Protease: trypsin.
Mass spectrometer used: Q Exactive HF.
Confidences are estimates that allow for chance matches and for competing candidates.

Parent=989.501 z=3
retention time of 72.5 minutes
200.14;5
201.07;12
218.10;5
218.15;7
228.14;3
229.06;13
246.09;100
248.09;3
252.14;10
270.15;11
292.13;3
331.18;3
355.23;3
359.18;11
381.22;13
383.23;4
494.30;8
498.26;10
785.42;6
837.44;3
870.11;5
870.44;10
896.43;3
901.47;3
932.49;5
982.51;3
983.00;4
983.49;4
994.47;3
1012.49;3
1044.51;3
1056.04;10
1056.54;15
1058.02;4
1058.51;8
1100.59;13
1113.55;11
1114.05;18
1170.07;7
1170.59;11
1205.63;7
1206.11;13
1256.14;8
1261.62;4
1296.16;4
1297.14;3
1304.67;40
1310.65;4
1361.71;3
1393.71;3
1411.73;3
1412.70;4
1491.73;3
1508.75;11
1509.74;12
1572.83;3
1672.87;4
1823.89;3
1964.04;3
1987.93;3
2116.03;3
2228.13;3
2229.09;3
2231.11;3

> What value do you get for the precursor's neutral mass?
2965.481 Da, found by subtracting 1.00728 from the m/z and multiplying the difference by 3.

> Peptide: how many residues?
The peptide has 25 residues.

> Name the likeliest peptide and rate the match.
  MNIPTALDFYQTSLRDPAFYQLYAK (prob. 99%)

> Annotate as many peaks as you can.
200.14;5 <y2-H2O>
201.07;12 <?>
218.10;5 <a2>
218.15;7 <y2>
228.14;3 <internal NI>
229.06;13 <b2-NH3>
246.09;100 <b2>
248.09;3 <?>
252.14;10 <internal PTA-H2O>
270.15;11 <internal PTA>
292.13;3 <internal YQ>
331.18;3 <a3>
355.23;3 <?>
359.18;11 <b3>
381.22;13 <y3>
383.23;4 <internal IPTA>
494.30;8 <y4>
498.26;10 <internal PTALD>
785.42;6 <y6>
837.44;3 <?>
870.11;5 <y22+++>
870.44;10 <y22+++ isotope>
896.43;3 <?>
901.47;3 <?>
932.49;5 <y7>
982.51;3 <y16++>
983.00;4 <y16++ isotope>
983.49;4 <parent-H2O+++>
994.47;3 <?>
1012.49;3 <?>
1044.51;3 <?>
1056.04;10 <y17++>
1056.54;15 <y17++ isotope>
1058.02;4 <?>
1058.51;8 <?>
1100.59;13 <y9>
1113.55;11 <y18++>
1114.05;18 <y18++ isotope>
1170.07;7 <y19++>
1170.59;11 <?>
1205.63;7 <y20++>
1206.11;13 <?>
1256.14;8 <y21++>
1261.62;4 <?>
1296.16;4 <y22-NH3++>
1297.14;3 <?>
1304.67;40 <y22++>
1310.65;4 <?>
1361.71;3 <?>
1393.71;3 <?>
1411.73;3 <?>
1412.70;4 <?>
1491.73;3 <?>
1508.75;11 <?>
1509.74;12 <?>
1572.83;3 <?>
1672.87;4 <y14>
1823.89;3 <?>
1964.04;3 <?>
1987.93;3 <?>
2116.03;3 <?>
2228.13;3 <?>
2229.09;3 <?>
2231.11;3 <?>